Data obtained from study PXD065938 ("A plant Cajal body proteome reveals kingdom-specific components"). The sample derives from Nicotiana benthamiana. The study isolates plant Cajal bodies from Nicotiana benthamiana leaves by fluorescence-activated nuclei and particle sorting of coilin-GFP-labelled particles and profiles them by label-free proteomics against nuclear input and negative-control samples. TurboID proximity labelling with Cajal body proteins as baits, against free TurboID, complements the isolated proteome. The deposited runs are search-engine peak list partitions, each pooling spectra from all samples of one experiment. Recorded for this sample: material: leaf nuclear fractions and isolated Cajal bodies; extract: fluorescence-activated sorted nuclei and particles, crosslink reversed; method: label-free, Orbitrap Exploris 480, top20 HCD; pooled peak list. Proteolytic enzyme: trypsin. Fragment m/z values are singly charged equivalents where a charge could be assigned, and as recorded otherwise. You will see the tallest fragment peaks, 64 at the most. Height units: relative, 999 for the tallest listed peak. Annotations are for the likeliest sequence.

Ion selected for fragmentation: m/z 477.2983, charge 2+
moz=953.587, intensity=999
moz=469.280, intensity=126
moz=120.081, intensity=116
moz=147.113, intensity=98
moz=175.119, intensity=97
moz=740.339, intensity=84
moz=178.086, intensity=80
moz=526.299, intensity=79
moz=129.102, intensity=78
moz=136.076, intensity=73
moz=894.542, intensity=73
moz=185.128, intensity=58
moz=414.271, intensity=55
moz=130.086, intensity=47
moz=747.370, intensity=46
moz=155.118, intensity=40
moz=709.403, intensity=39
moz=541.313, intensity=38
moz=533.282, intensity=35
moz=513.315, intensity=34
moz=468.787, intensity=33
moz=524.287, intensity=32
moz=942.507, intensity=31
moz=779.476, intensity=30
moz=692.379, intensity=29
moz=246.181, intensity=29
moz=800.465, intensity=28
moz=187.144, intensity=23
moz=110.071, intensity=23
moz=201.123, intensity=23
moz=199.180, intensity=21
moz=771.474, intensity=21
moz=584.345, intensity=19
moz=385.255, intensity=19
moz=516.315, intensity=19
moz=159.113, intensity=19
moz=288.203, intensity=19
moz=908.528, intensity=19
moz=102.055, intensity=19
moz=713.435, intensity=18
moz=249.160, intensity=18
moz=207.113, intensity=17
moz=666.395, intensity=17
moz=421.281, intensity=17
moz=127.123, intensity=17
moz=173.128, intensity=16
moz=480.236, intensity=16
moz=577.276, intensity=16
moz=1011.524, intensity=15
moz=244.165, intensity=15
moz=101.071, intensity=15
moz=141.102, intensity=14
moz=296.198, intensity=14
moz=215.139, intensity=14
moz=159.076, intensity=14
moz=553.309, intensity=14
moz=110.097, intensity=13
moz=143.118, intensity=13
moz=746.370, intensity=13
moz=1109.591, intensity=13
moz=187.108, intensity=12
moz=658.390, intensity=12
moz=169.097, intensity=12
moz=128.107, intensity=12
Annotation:
101.071: immonium Q
102.055: immonium E
175.119: y1
288.203: y2
468.787: precursor-NH3^2
553.309: b4
658.390: y5
666.395: b5
771.474: y6
779.476: b6
953.587: precursor
Assignment: (+26.02)-RLEQILR [0.35]